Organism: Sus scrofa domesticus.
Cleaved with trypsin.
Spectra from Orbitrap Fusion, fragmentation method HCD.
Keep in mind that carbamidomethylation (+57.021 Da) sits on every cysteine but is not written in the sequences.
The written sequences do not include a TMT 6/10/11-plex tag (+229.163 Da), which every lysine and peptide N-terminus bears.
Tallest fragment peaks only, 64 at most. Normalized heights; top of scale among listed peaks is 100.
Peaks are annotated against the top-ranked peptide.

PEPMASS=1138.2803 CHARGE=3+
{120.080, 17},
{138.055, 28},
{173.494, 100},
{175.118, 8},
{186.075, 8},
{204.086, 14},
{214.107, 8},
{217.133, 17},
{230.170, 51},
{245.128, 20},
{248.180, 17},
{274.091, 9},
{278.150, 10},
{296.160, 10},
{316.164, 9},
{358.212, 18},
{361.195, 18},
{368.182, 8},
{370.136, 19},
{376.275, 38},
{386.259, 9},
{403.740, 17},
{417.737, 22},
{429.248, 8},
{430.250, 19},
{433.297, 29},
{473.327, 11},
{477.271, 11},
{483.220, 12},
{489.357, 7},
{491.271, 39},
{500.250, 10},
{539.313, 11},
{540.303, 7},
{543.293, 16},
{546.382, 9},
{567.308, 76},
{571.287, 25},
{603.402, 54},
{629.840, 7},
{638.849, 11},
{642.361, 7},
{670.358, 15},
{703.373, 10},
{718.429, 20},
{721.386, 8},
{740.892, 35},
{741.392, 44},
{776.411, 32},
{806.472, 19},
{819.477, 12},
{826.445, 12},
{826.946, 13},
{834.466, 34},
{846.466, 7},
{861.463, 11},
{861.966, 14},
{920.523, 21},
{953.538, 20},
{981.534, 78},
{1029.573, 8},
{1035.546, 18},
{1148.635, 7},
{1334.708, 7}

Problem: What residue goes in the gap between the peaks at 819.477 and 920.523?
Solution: The two peaks differ by 101.046; this matches threonine (T), residue mass 101.048.

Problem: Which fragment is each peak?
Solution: immonium F (120.080), internal FP-CO (217.133), intact tag (230.170), internal FP (245.128), internal PPT-H2O (278.150), internal PPT (296.160), internal APF (316.164), internal LFP (358.212), b5++ (361.195), y1 (376.275), b6++ (417.737), internal APFL (429.248), b2 (430.250), y2 (433.297), b7++ (491.271), internal PPTFG (500.250), a3 (539.313), y3 (546.382), b3 (567.308), internal PPTFGA (571.287), y4 (603.402), b10-H2O++ (629.840), b10++ (638.849), b5-H2O (703.373), y5 (718.429), b5 (721.386), b12++ (740.892), b12++ 13C (741.392), b13++ (776.411), a6 (806.472), y6 (819.477), b6 (834.466), b15++ (861.463), b15++ 13C (861.966), y7 (920.523), a7 (953.538), b7 (981.534), y8 (1035.546), y9 (1148.635), y11 (1334.708)

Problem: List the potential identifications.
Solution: EAHPGLFPPTFGAVAPFLADLDTTDGLGK
Probability: 99%
Alternatives: none

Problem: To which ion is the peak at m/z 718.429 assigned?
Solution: m/z 718.429 is assigned as y5, that is, the last 5 residues (DGLGK), charge 1+.

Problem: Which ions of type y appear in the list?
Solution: y1, y2, y3, y4, y5, y6, y7, y8, y9 and y11.

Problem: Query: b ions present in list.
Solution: b2, b3, b5, b6, b7, b10, b12, b13 and b15.